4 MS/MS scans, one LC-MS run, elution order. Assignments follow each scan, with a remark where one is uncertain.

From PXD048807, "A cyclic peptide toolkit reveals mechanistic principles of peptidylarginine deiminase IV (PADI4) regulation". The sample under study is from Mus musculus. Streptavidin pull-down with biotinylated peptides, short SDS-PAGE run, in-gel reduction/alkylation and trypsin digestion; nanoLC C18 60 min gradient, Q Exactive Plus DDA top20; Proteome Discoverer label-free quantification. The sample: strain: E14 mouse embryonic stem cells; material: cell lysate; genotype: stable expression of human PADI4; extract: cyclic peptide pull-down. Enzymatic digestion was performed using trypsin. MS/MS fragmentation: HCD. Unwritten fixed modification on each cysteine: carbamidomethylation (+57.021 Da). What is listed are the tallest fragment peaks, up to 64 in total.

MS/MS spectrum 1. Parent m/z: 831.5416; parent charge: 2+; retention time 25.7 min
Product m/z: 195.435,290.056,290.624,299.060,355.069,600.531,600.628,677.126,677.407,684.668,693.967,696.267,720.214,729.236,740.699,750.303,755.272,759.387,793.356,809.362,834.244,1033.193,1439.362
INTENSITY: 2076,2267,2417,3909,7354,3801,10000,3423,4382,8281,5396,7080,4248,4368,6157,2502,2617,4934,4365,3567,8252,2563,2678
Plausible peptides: not identified

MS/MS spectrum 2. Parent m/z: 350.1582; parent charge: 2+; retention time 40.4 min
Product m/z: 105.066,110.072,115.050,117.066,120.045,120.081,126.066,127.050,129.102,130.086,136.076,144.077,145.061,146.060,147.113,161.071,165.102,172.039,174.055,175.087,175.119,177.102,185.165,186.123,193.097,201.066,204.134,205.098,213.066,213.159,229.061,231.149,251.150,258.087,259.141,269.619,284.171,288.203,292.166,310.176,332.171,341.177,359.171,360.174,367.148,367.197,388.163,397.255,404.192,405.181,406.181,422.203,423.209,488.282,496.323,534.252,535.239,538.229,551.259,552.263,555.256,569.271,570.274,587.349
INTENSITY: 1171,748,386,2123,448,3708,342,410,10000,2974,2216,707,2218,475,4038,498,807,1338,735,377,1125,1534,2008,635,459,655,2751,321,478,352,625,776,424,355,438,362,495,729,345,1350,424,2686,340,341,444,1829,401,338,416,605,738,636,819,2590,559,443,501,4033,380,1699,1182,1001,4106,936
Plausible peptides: unknown

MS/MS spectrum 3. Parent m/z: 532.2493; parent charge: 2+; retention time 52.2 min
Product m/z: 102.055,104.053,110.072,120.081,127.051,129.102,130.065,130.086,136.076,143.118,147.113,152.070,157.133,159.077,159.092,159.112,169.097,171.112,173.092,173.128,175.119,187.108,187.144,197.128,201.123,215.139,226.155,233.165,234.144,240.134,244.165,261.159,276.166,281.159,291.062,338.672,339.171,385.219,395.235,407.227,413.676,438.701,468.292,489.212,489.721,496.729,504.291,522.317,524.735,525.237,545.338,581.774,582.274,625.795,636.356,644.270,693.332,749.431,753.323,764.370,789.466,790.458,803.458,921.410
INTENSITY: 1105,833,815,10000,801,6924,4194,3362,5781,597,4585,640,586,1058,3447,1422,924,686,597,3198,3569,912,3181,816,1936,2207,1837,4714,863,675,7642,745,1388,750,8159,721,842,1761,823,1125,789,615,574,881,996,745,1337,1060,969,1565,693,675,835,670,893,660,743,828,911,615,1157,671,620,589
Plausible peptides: no peptide assigned

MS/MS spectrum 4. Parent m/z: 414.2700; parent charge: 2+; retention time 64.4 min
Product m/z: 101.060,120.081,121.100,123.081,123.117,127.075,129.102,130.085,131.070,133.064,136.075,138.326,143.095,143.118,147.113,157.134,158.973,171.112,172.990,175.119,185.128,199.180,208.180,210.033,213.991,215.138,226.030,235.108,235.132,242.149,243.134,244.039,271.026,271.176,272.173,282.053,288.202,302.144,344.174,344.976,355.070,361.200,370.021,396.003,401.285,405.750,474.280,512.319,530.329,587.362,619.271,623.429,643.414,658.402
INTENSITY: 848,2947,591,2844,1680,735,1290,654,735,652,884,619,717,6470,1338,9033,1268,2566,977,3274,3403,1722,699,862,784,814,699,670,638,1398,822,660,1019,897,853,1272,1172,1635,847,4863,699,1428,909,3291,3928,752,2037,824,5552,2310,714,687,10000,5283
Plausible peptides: {"ALLELLR": 0.90}
PTMs: none
Chemical formula: C38H70N10O10
Precursor error: -2.6 ppm
Backbone bonds with an ion: 5 of 6
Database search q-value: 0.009
Labelled peaks: 157.13 a2, 175.12 y1, 185.13 b2, 271.18 y2-NH3, 288.20 y2, 401.29 y3, 512.32 y4-H2O, 530.33 y4, 643.41 y5